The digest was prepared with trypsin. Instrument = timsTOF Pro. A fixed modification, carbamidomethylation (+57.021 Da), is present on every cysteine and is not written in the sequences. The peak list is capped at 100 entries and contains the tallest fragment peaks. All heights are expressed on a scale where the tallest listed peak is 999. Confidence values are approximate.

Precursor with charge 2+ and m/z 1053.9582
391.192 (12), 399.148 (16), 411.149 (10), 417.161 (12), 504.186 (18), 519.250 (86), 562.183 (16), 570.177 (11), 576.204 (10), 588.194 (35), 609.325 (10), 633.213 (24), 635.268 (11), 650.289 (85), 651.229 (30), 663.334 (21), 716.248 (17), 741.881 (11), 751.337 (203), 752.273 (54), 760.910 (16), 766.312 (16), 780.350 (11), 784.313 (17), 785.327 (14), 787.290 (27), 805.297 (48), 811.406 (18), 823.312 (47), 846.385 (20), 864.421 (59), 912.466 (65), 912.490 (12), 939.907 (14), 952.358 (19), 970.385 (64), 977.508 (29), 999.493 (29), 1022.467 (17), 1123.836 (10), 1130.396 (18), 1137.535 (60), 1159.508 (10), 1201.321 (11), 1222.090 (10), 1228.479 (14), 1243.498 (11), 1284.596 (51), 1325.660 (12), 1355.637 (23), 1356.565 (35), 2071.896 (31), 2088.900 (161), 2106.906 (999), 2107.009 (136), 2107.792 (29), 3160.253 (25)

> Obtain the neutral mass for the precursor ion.
Subtract 1.00728 from the m/z and multiply the result by 2: 2105.902 Da.

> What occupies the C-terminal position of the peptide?
Arginine [R].

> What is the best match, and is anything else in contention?
ETDASM[Oxidation]TAFCLITMQESR
Confidence in the match: 99%
Other candidates: none close

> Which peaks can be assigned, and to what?
391.192 y3+
519.250 y4+
650.289 y5+
751.337 y6+
864.421 y7+
977.508 y8+
1137.535 y9+
1284.596 y10+
1355.637 y11+
417.161 b4+
504.186 b5+
651.229 b6+
752.273 b7+
823.312 b8+
970.385 b9+
1130.396 b10+
1243.498 b11+
1356.565 b12+
399.148 b4-H2O+
633.213 b6-H2O+
805.297 b8-H2O+
952.358 b9-H2O+
2106.906 prec+

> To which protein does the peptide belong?
Uncharacterized protein (LOC116042790, A0A8C9WZR1, Sander lucioperca), residues 1126 to 1143.

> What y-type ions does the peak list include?
y3, y4, y5, y6, y7, y8, y9, y10 and y11.